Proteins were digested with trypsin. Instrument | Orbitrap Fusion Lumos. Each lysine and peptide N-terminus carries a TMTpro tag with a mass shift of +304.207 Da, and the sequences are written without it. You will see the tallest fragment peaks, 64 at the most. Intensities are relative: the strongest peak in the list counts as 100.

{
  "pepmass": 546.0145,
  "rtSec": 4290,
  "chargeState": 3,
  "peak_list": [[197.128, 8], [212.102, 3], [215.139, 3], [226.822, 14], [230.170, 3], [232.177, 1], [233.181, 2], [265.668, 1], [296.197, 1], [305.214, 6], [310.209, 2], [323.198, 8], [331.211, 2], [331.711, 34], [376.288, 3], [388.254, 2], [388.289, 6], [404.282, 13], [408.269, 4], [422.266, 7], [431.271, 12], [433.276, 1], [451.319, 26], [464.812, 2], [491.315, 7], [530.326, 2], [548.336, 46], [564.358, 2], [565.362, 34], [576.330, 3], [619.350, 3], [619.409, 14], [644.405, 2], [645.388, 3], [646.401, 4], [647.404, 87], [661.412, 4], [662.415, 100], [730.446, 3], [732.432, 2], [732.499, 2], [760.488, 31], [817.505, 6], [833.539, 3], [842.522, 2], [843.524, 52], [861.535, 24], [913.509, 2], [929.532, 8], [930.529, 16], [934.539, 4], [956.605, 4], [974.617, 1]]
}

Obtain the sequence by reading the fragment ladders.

Precursor m/z = 546.0145, charge = 3+, neutral mass = 1635.022 Da.

y-ion ladder, read starting at the C-terminus, from H2O plus a proton (19.018):
y1 451.319: +432.301 = K(+304.21)
y2 565.362: +114.043 = N
y3 662.415: +97.053 = P
MH+ exceeds the last y ion by 973.61, corresponding to a gap, not read here

b fragments, read from the N-terminus, starting with one proton (1.007):
b1 404.282: +403.275 = V with the terminal +304.21
b2 491.315: +87.033 = S
b3 548.336: +57.021 = G
b4 647.404: +99.068 = V
b5 760.488: +113.084 = L/I
b6 861.535: +101.047 = T
b7 974.617: +113.082 = L/I
Going from the last b ion to the whole peptide (MH+ minus water): 643.40 = a gap, not read here

VSGVLTIPNK, calculated mass 1635.022 Da, is the peptide that was matched. The ladders do not distinguish L from I.

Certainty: almost certain, 99%
Fragment annotation:
- 451.32: y1
- 565.36: y2
- 662.42: y3
- 331.71: y3^2
- 388.25: y4^2
- 404.28: b1
- 491.32: b2
- 548.34: b3
- 647.40: b4
- 760.49: b5
- 861.54: b6
- 974.62: b7
- 644.41: y3-H2O
- 645.39: y3-NH3
- 323.20: y3-NH3^2
- 564.36: y8-H2O^2
- 530.33: b3-H2O
- 843.52: b6-H2O
- 956.61: b7-H2O
- 376.29: a1
- 619.41: a4
- 833.54: a6
- 197.13: internal LT-H2O
- 212.10: internal PN
- 215.14: internal LT
- 305.21: tag ion